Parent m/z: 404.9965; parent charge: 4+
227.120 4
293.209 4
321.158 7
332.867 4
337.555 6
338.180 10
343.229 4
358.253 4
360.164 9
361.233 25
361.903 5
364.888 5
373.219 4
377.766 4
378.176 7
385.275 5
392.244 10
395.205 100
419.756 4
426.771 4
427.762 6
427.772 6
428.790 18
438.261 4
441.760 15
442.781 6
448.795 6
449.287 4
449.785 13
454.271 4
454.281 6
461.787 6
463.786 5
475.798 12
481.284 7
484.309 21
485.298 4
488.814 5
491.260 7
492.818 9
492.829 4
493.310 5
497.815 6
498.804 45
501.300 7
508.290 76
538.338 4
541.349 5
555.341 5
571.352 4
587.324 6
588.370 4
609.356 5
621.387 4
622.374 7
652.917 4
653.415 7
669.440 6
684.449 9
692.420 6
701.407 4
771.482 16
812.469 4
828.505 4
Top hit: PQSKSRKIAILGYR (firm, 99%)
Modified residues: none
Theoretical neutral mass: 1615.9522 Da
Precursor mass error: +2.9 ppm
Matched intensity: 45%
Taxon: Mus musculus
Stretches of unproven order: P1-S3, K4-K7, Y13-R14
Assignments:
395.205 → y3
508.290 → y4
498.804 → b9^2
338.180 → y2
378.176 → y3-17
491.260 → y4-17
321.158 → y2-17
692.420 → y6
454.281 → b8-18^2
555.341 → b10^2
332.867 → b9^3
652.917 → y11^2
812.469 → b7

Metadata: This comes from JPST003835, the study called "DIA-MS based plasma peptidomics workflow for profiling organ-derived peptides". The sample was taken from Mus musculus. The sample: material: cerebellum; extract: endogenous peptide extract. The peptides were measured without protease digestion. What were the spectra measured on? timsTOF HT.